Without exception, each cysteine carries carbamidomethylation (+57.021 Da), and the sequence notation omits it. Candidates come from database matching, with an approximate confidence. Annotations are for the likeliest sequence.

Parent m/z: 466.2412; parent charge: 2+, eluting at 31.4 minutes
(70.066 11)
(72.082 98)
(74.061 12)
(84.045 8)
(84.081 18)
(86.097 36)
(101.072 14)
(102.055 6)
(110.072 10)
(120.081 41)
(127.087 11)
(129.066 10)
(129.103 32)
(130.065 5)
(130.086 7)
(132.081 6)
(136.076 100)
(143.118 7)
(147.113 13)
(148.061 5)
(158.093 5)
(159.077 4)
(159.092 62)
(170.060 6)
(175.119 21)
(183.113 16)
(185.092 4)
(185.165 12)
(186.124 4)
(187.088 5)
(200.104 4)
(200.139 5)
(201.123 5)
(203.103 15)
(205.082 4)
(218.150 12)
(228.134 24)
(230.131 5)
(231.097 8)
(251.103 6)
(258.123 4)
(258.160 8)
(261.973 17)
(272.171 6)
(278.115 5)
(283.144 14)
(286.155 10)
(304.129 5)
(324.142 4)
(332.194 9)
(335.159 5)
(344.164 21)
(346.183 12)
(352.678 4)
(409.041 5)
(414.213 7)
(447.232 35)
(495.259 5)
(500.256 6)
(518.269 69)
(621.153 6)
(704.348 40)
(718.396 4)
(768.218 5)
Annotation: 175.12 y1 | 346.18 y3 | 447.23 y4 | 518.27 y5 | 704.35 y6 | 352.68 y6²⁺ | 129.07 b2 | 228.13 b3 | 414.21 b4 | 158.09 y1-NH3 | 500.26 y5-H2O | 344.16 y6-NH3²⁺ | 101.07 a2 | 200.14 a3 | 159.08 TG internal | 230.13 WA-CO internal | 258.12 WA internal | 258.16 VW-CO internal | 286.16 VW internal | 72.08 imm. V | 74.06 imm. T | 159.09 imm. W
Likeliest peptide: GAVWATGNR - high, 99%
Modified residues: none; Formula: C40H62N14O12; Cleavages seen: 6 of 8; Source protein: Uncharacterized protein (Esi_0466_0010, D7G262); Position in protein: 284-292; Taxon: Ectocarpus siliculosus; Precursor neutral mass: 930.468 Da; Residues whose order the peaks leave open: G1-A2, G7-N8

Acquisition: This one is from Ectocarpus siliculosus. Conditions of this sample: strain: Ec32; material: histones from isolated nuclei; extract: acid-extracted histones, SDS-PAGE gel band, protease digest. Protease: trypsin. For these measurements the instrument was Q Exactive HF-X and fragmentation was done by HCD.